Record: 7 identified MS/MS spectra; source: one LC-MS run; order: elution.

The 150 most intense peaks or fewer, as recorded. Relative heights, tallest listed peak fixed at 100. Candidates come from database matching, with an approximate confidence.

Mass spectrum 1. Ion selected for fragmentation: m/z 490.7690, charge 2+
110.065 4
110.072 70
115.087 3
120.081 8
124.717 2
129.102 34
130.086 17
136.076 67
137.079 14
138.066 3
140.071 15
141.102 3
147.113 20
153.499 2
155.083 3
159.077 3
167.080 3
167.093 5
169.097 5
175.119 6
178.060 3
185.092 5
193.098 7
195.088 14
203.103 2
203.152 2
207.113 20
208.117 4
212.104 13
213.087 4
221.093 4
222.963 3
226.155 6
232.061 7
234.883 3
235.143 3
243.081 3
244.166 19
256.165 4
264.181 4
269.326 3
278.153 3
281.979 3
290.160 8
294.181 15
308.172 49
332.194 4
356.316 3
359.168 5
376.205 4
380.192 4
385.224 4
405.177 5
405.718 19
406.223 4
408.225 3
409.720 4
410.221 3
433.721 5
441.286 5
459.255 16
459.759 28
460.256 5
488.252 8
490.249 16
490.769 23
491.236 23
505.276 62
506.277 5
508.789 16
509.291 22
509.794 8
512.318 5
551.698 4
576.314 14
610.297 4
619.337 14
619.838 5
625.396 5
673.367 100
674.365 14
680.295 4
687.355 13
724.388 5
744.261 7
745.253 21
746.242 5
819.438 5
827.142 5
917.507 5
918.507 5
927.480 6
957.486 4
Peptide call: IGHPAPNFK (90%)
Modifications: none
Interpreted peaks:
imm. H	110.072
imm. F	120.081
y_1-18	129.102
y_1-17	130.086
int(PA-28)	141.102
y_1	147.113
int(GH-28)	167.093
int(PA)	169.097
int(GH)	195.088
int(PN)	212.104
b_6-18(2+)	278.153
b_3-18	290.160
y_2	294.181
b_3	308.172
int(PAPN)	380.192
y_7(2+)	405.718
y_7(2+) iso1	406.223
y_3	408.225
y_4-17	488.252
precursor(2+)	490.769
y_4	505.276
y_4 iso1	506.277
y_5	576.314
y_6	673.367
y_6 iso1	674.365
b_7	687.355

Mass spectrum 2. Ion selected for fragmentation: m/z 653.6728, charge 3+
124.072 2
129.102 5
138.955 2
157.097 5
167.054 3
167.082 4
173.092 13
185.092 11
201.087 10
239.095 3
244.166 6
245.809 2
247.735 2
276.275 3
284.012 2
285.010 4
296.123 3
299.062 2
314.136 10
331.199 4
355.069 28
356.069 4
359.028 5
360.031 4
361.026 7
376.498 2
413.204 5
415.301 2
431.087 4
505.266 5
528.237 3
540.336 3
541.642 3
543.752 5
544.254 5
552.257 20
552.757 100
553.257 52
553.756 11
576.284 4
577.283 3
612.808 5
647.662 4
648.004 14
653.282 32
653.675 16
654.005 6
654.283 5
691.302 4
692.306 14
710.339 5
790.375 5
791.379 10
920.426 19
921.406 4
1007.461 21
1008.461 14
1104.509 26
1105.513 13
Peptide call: [+43.0058]-QVKKKAEPSEVDMNSPK picked at isotope +1 (90%)
Modifications: carbamylation on the N-terminus
Interpreted peaks:
y_1-18	129.102
y_3-18(2+)	157.097
y_2	244.166
y_3	331.199
y_10-17(2+)	543.752
y_10-17(2+) iso1	544.254
y_10(2+)	552.257
y_10(2+) iso1	552.757
y_10(2+) iso2	553.257
y_10(2+) iso3	553.756
y_5	576.284
y_5 iso1	577.283
precursor-17(3+)	647.662
y_6	691.302
y_6 iso1	692.306
y_7	790.375
y_7 iso1	791.379

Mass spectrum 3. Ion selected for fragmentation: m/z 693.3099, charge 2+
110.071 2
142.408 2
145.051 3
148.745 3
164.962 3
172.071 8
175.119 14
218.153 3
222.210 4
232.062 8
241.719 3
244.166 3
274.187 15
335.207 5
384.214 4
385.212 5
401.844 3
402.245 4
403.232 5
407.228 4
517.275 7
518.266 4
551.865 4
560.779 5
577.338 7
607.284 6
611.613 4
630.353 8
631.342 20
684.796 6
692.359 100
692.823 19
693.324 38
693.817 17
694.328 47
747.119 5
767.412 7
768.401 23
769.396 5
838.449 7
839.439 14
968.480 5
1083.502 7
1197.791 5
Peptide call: GNMDEAHIDQ[+0.9840]VR (99%)
Modifications: deamidation on Q10
Interpreted peaks:
imm. H	110.071
b_2	172.071
y_1	175.119
y_2	274.187
y_3	403.232
y_5	631.342
precursor-17(2+)	684.796
y_6	768.401
y_7	839.439
y_8	968.480
y_9	1083.502

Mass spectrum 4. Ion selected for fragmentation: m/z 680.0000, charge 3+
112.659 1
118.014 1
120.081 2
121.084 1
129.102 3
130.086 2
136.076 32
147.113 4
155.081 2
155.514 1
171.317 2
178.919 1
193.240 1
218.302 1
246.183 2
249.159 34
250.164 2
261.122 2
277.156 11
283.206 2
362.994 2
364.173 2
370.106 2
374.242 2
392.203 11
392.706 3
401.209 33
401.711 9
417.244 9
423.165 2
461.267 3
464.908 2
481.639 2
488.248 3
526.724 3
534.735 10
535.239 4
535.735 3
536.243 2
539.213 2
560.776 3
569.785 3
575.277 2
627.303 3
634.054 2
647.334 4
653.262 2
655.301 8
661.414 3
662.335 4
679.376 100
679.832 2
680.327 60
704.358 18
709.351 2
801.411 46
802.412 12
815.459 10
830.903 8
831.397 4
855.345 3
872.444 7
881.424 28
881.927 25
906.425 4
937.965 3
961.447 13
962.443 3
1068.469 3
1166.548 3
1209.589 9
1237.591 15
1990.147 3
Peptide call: YLTNEREPYAPGTEGNVK (99%)
Modifications: none
Interpreted peaks:
y_1-18	129.102
y_1-17	130.086
imm. Y	136.076
y_1	147.113
int(PG)	155.081
y_2	246.183
a_2	249.159
a_2 iso1	250.164
int(PY)	261.122
b_2	277.156
y_8-18(2+)	392.203
y_8-18(2+) iso1	392.706
y_8(2+)	401.209
y_8(2+) iso1	401.711
y_4	417.244
y_6	647.334
y_7	704.358
y_13(2+)	709.351
y_8	801.411
y_8 iso1	802.412
y_15(2+)	830.903
y_15(2+) iso1	831.397
y_9	872.444
y_16(2+)	881.424
y_16(2+) iso1	881.927
b_7	906.425
y_17(2+)	937.965
b_9	1166.548
a_10	1209.589
b_10	1237.591

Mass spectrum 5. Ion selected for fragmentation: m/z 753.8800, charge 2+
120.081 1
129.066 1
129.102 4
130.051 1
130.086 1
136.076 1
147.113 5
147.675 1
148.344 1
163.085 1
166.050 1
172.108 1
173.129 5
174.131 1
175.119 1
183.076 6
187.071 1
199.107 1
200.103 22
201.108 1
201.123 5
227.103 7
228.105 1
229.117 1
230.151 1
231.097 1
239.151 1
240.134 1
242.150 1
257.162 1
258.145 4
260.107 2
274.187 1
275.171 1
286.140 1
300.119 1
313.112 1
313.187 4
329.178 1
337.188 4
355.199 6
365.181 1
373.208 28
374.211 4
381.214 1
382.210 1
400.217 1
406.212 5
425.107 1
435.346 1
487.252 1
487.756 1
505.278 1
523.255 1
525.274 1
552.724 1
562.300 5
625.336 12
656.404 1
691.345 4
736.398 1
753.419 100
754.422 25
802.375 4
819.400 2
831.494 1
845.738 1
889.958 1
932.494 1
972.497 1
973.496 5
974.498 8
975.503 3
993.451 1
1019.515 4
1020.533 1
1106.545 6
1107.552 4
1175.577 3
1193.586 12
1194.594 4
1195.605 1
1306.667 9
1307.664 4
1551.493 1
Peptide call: AQLSSSLQEGVMQK picked at isotope +1 (90%)
Modifications: none
Interpreted peaks:
y_1-18	129.102
y_1-17	130.086
y_1	147.113
a_2	172.108
int(LS-28)	173.129
int(LS-28) iso1	174.131
b_2-17	183.076
int(EG)	187.071
b_2	200.103
b_2 iso1	201.108
int(LS)	201.123
int(QL)	242.150
y_2-18	257.162
y_2-17	258.145
int(MQ)	260.107
y_2	275.171
int(EGV)	286.140
b_3	313.187
b_4-18	382.210
b_4	400.217
y_3	406.212
b_5	487.252
y_4	505.278
y_5	562.300
y_6	691.345
y_7-17	802.375
y_7	819.400
y_8	932.494
y_9	1019.515
y_10	1106.545
y_10 iso1	1107.552
y_11-18	1175.577
y_11	1193.586
y_11 iso1	1194.594
y_11 iso2	1195.605
y_12	1306.667
y_12 iso1	1307.664

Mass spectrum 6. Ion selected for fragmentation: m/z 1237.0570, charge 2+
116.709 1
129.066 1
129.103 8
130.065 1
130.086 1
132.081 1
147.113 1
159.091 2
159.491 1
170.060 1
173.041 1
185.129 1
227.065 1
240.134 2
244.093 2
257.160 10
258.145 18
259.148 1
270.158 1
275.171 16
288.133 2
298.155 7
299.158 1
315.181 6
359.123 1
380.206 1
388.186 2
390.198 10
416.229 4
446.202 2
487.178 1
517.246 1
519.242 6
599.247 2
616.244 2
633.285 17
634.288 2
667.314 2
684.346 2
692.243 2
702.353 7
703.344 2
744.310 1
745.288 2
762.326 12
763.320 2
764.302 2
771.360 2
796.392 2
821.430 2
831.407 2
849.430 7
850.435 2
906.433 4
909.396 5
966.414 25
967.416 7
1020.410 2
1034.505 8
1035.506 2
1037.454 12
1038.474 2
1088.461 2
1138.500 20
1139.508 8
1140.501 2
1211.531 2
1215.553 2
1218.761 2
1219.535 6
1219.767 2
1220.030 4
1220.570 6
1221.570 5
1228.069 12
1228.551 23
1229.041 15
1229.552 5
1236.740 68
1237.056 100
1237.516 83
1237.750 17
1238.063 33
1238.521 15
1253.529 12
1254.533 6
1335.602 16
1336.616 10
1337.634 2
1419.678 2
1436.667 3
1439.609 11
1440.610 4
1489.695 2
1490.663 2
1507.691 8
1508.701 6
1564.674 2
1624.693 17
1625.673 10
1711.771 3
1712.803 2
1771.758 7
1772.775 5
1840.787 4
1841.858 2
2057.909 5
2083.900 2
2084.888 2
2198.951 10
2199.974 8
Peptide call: KWTGTQFGQWDTAGFENEDQK (99%)
Modifications: none
Interpreted peaks:
int(AG)	129.066
y_1-18	129.103
y_1-17	130.086
y_1	147.113
imm. W	159.091
int(EN)	244.093
y_2-18	257.160
y_2-17	258.145
y_2-17 iso1	259.148
y_2	275.171
int(WT)	288.133
b_2-17	298.155
b_2-17 iso1	299.158
b_2	315.181
y_3	390.198
b_3	416.229
int(WTGT)	446.202
int(NEDQ)	487.178
y_4	519.242
y_5	633.285
y_5 iso1	634.288
b_6-18	684.346
b_6	702.353
y_6-18	744.310
y_6	762.326
a_7	821.430
b_7-18	831.407
b_7	849.430
b_7 iso1	850.435
y_7	909.396
y_8	966.414
y_8 iso1	967.416
b_9	1034.505
b_9 iso1	1035.506
y_9	1037.454
y_10	1138.500
y_10 iso1	1139.508
y_10 iso2	1140.501
b_10	1220.570
b_10 iso1	1221.570
precursor-17(2+)	1228.551
precursor(2+)	1237.056
y_11	1253.529
y_11 iso1	1254.533
b_11	1335.602
b_11 iso1	1336.616
b_12	1436.667
y_12	1439.609
y_12 iso1	1440.610
b_13-18	1489.695
b_13-17	1490.663
b_13	1507.691
b_13 iso1	1508.701
y_14	1624.693
b_15	1711.771
y_15	1771.758
y_15 iso1	1772.775
y_18	2057.909
b_18	2083.900
b_18 iso1	2084.888
b_19	2198.951

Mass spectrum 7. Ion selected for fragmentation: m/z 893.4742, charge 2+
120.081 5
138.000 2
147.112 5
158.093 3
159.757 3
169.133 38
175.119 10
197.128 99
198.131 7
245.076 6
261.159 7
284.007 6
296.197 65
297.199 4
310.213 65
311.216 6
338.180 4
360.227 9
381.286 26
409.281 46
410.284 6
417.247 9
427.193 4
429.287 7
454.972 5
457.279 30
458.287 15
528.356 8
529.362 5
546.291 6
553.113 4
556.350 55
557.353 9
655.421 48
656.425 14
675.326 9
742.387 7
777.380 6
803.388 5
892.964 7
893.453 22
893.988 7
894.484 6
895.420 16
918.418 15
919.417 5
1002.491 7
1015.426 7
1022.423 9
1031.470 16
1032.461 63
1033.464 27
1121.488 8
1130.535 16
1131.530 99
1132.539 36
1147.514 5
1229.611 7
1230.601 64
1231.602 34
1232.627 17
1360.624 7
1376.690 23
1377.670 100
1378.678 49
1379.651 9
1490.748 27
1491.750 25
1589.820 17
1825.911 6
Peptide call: VPVIFVVNN[+0.9840]QEELER (90%) / VPVIFVVNNQ[+0.9840]EELER (5%)
Same sequence; the site is what is uncertain.
Modifications: deamidation on N9
Interpreted peaks (first sequence):
imm. F	120.081
y_1-17	158.093
a_2	169.133
y_1	175.119
b_2	197.128
b_2 iso1	198.131
int(IF)	261.159
b_3	296.197
b_3 iso1	297.199
int(PVI)	310.213
int(PVI) iso1	311.216
int(VIF)	360.227
a_4	381.286
b_4	409.281
b_4 iso1	410.284
y_3	417.247
int(PVIF)	457.279
a_5	528.356
a_5 iso1	529.362
y_4	546.291
b_5	556.350
b_5 iso1	557.353
b_6	655.421
b_6 iso1	656.425
y_5	675.326
y_6	803.388
y_7	918.418
y_7 iso1	919.417
y_8-17	1015.426
y_8	1032.461
y_8 iso1	1033.464
y_9	1131.530
y_9 iso1	1132.539
y_10	1230.601
y_10 iso1	1231.602
y_11-17	1360.624
y_11	1377.670
y_11 iso1	1378.678
y_12	1490.748
y_12 iso1	1491.750
y_13	1589.820

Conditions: Species: Homo sapiens. The peptides come from proteins digested with trypsin. MS2 fragmentation method: HCD.